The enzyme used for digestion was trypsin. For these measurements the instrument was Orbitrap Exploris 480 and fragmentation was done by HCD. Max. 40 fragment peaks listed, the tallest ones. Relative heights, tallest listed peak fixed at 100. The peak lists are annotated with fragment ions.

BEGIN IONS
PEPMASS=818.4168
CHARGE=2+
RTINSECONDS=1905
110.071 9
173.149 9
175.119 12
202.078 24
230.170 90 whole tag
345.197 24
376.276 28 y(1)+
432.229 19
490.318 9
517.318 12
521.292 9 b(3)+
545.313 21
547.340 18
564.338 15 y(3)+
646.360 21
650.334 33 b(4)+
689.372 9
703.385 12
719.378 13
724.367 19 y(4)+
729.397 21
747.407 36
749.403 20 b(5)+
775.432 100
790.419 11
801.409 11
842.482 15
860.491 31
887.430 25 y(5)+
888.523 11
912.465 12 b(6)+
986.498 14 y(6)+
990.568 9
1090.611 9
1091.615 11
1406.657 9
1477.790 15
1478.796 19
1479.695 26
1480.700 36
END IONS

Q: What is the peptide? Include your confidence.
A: [TMT6plex]-SGFEVYC[Carbamidomethyl]GMK[TMT6plex]
Estimated confidence: very strong, 99%

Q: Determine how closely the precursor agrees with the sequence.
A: Against the calculated m/z of 818.4174, the error is -0.7 ppm.